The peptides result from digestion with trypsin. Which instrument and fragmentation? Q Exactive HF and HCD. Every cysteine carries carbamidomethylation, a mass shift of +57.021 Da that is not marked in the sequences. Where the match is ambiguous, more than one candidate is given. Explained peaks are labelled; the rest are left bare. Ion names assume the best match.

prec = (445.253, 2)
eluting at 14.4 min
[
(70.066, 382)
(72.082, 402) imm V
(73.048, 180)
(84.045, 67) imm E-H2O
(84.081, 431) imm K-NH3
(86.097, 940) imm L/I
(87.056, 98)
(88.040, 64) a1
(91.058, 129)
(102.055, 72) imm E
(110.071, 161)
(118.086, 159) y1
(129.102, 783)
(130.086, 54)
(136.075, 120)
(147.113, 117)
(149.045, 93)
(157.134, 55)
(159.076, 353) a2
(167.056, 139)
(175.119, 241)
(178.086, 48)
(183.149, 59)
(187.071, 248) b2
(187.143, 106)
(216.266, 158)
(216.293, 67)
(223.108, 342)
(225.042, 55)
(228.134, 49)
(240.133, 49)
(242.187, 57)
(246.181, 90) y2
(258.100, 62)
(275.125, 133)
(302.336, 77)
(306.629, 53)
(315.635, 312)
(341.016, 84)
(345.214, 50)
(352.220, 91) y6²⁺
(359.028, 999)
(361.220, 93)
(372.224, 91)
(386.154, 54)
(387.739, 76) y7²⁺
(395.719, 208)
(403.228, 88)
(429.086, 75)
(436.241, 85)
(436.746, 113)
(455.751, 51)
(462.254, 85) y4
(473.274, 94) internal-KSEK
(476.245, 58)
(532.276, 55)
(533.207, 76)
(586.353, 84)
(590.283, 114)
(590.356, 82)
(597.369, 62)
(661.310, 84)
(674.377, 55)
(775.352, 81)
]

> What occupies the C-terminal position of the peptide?
Valine, written V.

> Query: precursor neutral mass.
The calculation (m/z − 1.00728) × 2 returns 888.491 Da.

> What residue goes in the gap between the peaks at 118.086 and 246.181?
Measured gap 128.095 versus residue mass 128.095: a match to lysine (K).

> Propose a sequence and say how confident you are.
DALKSEKV
Match probability: 99%

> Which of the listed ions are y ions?
y1, y2, y4, y6 and y7.

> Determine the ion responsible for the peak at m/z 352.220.
At m/z 352.220 the ion is y6²⁺, which denotes the last 6 residues (LKSEKV), charge 2+.

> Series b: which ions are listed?
b2.

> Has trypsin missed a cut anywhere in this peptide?
missed=2; after K4 and K7.